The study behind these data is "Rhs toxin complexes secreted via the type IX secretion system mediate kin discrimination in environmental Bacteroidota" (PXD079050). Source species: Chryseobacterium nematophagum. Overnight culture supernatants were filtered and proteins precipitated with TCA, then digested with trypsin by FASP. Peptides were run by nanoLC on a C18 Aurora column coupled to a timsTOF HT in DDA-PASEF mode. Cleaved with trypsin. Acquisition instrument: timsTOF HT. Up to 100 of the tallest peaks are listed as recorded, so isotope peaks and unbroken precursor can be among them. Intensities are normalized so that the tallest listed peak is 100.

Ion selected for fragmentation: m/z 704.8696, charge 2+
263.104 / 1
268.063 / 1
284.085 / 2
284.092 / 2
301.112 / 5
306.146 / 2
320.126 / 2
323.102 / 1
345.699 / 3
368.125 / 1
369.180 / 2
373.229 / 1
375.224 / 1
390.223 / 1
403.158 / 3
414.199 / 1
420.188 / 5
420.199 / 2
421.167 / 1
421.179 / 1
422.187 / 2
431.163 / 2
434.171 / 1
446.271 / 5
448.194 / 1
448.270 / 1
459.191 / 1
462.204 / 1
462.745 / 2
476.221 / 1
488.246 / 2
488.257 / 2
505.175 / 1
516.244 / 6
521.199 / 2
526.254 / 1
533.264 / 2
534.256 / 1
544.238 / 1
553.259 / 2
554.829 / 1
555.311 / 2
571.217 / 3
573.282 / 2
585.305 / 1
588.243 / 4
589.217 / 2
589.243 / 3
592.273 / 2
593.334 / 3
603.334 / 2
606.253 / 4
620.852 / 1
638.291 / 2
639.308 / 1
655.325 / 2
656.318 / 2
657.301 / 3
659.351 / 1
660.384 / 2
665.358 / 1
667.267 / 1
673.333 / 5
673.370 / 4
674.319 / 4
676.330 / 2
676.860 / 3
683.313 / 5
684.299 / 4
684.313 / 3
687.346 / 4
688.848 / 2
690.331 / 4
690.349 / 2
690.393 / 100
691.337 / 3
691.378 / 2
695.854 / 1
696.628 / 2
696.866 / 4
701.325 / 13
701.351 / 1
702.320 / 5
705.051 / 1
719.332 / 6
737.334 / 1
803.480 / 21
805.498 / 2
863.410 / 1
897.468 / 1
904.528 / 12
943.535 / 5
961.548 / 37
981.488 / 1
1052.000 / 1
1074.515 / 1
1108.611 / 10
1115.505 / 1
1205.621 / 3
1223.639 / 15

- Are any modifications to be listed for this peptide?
  No reportable modification.

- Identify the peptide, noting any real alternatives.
  GQDFGTIPFASIR [firm, 99%]

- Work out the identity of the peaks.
  446.27 (y4+) | 593.33 (y5+) | 690.39 (y6+) | 345.70 (y6++) | 803.48 (y7+) | 904.53 (y8+) | 961.55 (y9+) | 1108.61 (y10+) | 1223.64 (y11+) | 301.11 (b3+) | 606.25 (b6+) | 719.33 (b7+) | 673.37 (y6-NH3+) | 943.54 (y9-H2O+) | 1205.62 (y11-H2O+) | 284.09 (b3-NH3+) | 431.16 (b4-NH3+) | 588.24 (b6-H2O+) | 589.22 (b6-NH3+) | 701.33 (b7-H2O+) | 691.34 (a7+) | 695.85 (precursor-H2O++) | 263.10 (int. DF) | 306.15 (int. FGT) | 320.13 (int. DFG) | 589.24 (b6-H2O+ isotope)